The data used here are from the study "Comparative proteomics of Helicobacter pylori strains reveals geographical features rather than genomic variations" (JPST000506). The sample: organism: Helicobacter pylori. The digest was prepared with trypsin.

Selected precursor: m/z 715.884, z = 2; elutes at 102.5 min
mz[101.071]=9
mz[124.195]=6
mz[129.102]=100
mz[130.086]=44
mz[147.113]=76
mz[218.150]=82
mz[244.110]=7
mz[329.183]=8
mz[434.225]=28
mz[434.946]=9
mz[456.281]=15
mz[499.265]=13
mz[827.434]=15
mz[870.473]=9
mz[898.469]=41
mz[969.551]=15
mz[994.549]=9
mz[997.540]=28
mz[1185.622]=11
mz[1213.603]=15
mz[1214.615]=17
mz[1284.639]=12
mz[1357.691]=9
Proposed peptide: RISDLNQAVSEAK
Match confidence: medium
Other contenders: (+57.02)-RIGDLSQAVSEAK [very low]
Annotated peaks, taking the likeliest candidate:
101.071	immonium Q
129.102	y1-H2O
130.086	y1-NH3
147.113	y1
218.150	y2
329.183	y3-H2O
434.225	y4
827.434	b7
870.473	a8
898.469	b8
969.551	a9
997.540	b9
1185.622	a11
1213.603	b11
1214.615	b11 13C
1284.639	b12